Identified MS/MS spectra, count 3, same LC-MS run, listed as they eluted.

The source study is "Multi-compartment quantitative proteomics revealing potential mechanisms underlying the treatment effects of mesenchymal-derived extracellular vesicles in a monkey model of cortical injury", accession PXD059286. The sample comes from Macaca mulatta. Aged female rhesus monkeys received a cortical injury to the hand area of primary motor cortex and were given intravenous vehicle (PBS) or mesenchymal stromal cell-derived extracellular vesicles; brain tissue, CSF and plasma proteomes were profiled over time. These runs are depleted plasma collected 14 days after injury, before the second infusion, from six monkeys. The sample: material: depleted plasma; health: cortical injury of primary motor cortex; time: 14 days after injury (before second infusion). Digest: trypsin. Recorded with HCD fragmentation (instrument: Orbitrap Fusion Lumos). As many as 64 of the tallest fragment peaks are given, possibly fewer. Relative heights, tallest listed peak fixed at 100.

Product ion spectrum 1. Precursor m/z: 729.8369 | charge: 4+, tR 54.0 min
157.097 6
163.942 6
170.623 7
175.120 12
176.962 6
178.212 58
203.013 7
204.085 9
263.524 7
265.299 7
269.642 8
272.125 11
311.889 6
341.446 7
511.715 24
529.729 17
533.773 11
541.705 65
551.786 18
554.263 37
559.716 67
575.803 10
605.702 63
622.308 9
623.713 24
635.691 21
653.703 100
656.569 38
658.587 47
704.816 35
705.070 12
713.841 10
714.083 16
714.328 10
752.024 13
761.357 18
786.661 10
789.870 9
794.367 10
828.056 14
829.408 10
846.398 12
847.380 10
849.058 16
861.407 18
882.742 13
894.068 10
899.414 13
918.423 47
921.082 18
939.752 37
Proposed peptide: VGDTYERPKDSM[Oxidation]IWDC[Carbamidomethyl]TC[Carbamidomethyl]IGAGRGR
P(correct): 90%
Elemental formula: C120H190N38O41S3
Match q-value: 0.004
From protein: Fibronectin (FN1, G7N8U7)
Species: Macaca mulatta
What each peak is: 918.423 (b(8)), 939.752 (y(24)^3+), 554.263 (y(10)^2+), 704.816 (y(12)^2+), 761.357 (y(13)^2+), 175.120 (y(1)), 705.070 (y(24)^4+), 272.125 (b(3)), 794.367 (y(20)^3+), 829.408 (y(8)-NH3), 713.841 (precursor-CH4SO^4+), 157.097 (b(2))

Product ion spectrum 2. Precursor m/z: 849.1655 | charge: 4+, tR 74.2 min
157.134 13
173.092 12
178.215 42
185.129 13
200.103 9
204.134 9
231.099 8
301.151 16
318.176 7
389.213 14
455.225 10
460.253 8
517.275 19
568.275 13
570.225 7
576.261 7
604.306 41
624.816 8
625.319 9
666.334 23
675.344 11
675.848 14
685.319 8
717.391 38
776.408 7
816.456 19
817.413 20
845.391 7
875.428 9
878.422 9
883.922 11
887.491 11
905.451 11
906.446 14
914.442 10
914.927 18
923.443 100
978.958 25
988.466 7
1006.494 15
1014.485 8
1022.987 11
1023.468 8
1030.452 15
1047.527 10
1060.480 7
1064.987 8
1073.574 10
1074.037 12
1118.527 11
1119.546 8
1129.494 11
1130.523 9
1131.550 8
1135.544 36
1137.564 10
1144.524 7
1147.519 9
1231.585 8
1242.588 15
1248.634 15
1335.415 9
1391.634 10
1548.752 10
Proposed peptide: IAYKNWETEITAQPDGGKTENC[Carbamidomethyl]AVLSGAANGK
P(correct): 99%
Elemental formula: C145H229N41O51S
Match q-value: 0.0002
What each peak is: 923.443 (y(19)^2+), 604.306 (y(7)), 717.391 (y(8)), 1135.544 (b(9)), 978.958 (y(20)-NH3^2+), 666.334 (b(11)-H2O^2+), 817.413 (y(17)^2+), 517.275 (y(6)), 816.456 (y(9)), 914.927 (y(19)-NH3^2+), 301.151 (y(3)-NH3), 1248.634 (b(10)), 1006.494 (b(8)), 675.848 (b(11)^2+ 13C), 389.213 (y(4)), 568.275 (b(9)^2+), 157.134 (a(2)), 185.129 (b(2)), 173.092 (internal-TA), 1118.527 (b(9)-NH3), 887.491 (y(10)), 1022.987 (y(21)^2+), 905.451 (b(7)), 675.344 (b(11)^2+), 914.442 (y(19)-H2O^2+), 455.225 (internal-PDGGK), 1047.527 (y(11)), 1548.752 (b(13)), 625.319 (b(10)^2+ 13C), 200.103 (internal-AQ), 204.134 (y(2)), 624.816 (b(10)^2+), 1014.485 (y(21)-NH3^2+), 231.099 (internal-ET), 1231.585 (b(10)-NH3), 460.253 (y(5)), 1064.987 (y(22)-NH3^2+), 1144.524 (y(12)-NH3), 318.176 (y(3)), 776.408 (b(6))

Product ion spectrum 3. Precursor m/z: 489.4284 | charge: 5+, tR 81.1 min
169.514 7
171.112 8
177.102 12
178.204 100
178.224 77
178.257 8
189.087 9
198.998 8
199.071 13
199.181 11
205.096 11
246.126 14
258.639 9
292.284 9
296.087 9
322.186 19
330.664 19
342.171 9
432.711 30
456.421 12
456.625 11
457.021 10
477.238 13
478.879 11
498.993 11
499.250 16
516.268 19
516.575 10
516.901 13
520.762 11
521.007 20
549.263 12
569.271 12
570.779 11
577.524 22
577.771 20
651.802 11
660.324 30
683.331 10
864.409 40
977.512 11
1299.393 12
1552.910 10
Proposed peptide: M[Oxidation]SESGFKLLC[Carbamidomethyl]HC[Carbamidomethyl]LGFGSGHFR
P(correct): 90%
Elemental formula: C106H159N31O30S3
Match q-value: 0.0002
What each peak is: 864.409 (y(8)), 432.711 (y(8)^2+), 660.324 (y(6)), 322.186 (y(2)), 516.268 (y(4)), 330.664 (y(6)^2+), 499.250 (y(4)-NH3), 569.271 (y(10)^2+), 977.512 (y(9)), 478.879 (y(12)^3+), 516.575 (y(13)^3+), 258.639 (y(4)^2+)